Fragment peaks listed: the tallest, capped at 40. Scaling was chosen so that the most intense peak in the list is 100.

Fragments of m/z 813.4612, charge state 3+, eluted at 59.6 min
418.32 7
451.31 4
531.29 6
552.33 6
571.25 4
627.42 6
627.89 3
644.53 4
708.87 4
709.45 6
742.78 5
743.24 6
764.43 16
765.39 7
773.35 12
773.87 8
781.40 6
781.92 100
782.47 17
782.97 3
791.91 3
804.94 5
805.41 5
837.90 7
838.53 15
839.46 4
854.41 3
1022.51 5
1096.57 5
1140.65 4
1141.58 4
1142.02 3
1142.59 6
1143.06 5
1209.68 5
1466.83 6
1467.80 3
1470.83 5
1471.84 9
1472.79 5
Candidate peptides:
1) (tmtpro)-K(tmtpro)QFQLYEEPDTK(tmtpro) (confidence 99%)
PTMs: a TMTpro tag on the N-terminus, a TMTpro tag on K1 and a TMTpro tag on K12; Formula: C93[13C]21H179N19[15N]6O32; Theoretical neutral mass: 2437.3675 Da; Bonds covered: 7 of 11; Source protein: A-kinase anchor protein 8 (AKAP8, O43823); Precursor neutral mass: 2437.362 Da
Fragment assignments: y1+ 451.31, y2+ 552.33, y4+ 764.43, y6+ 1022.51, b4+ 1140.65, b5++ 627.42, b6++ 708.87, b7++ 773.35, b8++ 837.90, y4+ 13C 765.39

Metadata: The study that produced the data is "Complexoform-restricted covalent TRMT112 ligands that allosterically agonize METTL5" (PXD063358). Sample from Homo sapiens. Experimental condition: strain: Ramos; material: cells; extract: streptavidin enrichment of probe-labelled proteins (protein-directed ABPP); method: TMT multiplex, MS3, Orbitrap; multiplexed conditions: DMSO or competitors FWG-1A, FWG-1B, FWG-2A, FWG-2B (50 µM, 3 h) followed by alkyne probes FWG-3A, FWG-3B, FWG-4A, FWG-4B (10 µM, 1 h); fraction: 08. Proteins were subjected to digestion with trypsin. Fragmentation was carried out by CID. Expect fragment mass errors of up to 0.5 m/z.